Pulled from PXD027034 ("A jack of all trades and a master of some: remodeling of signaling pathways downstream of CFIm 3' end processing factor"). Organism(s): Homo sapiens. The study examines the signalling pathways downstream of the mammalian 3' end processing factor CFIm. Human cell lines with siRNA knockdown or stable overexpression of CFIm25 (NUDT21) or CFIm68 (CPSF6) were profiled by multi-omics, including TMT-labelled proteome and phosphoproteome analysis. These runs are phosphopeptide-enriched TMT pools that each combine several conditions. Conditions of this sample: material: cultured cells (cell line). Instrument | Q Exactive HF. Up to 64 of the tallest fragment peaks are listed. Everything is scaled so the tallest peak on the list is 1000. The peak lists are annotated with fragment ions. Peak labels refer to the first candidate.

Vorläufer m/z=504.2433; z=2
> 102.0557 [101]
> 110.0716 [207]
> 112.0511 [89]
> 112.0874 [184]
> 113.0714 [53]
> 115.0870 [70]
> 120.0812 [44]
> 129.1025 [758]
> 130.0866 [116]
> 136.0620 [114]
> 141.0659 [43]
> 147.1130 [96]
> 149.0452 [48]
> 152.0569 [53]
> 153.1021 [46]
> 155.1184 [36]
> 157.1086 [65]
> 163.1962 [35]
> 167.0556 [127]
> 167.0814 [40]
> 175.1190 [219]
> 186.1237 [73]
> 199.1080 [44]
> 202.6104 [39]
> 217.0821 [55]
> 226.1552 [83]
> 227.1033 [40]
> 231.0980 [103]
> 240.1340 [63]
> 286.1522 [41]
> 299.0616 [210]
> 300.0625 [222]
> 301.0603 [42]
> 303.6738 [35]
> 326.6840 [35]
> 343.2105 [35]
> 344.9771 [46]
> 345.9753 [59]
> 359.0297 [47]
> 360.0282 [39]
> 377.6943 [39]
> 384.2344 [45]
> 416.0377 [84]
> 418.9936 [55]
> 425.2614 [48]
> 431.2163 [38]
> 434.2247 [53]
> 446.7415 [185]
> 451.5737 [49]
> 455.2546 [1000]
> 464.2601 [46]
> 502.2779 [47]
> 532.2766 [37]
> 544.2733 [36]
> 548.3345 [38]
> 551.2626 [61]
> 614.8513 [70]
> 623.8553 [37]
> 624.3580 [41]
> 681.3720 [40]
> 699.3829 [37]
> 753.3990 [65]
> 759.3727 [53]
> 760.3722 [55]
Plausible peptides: unidentified
Measured neutral mass: 1006.472 Da